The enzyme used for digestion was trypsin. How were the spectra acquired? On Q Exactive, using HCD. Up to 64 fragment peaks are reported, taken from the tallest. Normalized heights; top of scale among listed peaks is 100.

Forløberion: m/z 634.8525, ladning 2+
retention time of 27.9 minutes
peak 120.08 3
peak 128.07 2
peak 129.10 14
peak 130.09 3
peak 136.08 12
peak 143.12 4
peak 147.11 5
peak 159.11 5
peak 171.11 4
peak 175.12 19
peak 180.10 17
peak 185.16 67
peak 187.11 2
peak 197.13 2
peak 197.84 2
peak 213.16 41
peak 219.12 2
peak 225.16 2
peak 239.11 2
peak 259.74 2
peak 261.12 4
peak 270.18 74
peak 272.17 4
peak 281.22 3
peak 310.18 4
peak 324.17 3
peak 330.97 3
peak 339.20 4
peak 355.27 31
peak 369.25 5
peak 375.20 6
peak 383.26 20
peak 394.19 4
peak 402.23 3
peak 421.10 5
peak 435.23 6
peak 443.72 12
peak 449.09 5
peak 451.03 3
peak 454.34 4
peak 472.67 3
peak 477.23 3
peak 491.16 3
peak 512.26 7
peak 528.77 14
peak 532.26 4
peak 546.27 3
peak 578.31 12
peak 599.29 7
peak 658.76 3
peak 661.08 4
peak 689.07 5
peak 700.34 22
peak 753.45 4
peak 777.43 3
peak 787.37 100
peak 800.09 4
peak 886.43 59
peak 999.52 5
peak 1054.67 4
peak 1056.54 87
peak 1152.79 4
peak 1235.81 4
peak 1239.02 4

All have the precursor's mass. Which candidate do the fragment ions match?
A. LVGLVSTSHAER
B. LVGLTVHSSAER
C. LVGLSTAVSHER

Candidate A, LVGLVSTSHAER.

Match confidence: confident
Identified fragments: 143.12: int GL-CO, 159.11: int VS-CO, 171.11: int GL, 175.12: y1, 185.16: a2, 187.11: int VS, 213.16: b2, 270.18: b3, 355.27: a4, 369.25: int VGLV, 375.20: y3, 383.26: b4, 394.19: y7²⁺, 443.72: y8²⁺, 512.26: y4, 528.77: y10²⁺, 578.31: y11²⁺, 599.29: y5, 700.34: y6, 787.37: y7, 886.43: y8, 999.52: y9, 1056.54: y10